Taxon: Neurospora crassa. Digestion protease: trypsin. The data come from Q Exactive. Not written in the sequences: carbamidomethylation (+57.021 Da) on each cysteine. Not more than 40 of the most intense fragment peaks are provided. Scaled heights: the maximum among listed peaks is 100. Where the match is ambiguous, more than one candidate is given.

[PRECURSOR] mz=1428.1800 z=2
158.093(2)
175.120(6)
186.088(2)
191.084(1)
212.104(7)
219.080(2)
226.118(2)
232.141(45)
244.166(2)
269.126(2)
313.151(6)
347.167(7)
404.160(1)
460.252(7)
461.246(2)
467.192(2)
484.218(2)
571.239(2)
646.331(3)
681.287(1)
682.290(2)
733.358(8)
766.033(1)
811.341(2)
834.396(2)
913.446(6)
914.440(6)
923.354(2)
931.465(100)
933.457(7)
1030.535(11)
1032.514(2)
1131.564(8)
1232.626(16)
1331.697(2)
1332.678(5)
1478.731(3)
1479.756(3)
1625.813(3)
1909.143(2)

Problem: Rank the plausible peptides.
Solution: SMANAGPNTNGSQFFVTTVPTSWLDGR
Certainty: near certain, 99%

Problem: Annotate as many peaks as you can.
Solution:
mz,ion
175.120,y1
232.141,y2
347.167,y3
460.252,y4
646.331,y5
733.358,y6
931.465,y8
1030.535,y9
1232.626,y11
1331.697,y12
219.080,b2
404.160,b4
158.093,y1-17
913.446,y8-18
914.440,y8-17
191.084,a2
186.088,int(AN)
212.104,int(PN)
226.118,int(AGP)
269.126,int(GPN)
313.151,int(PNT)
484.218,int(PNTNG)

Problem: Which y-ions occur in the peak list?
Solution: y1, y2, y3, y4, y5, y6, y8, y9, y11 and y12.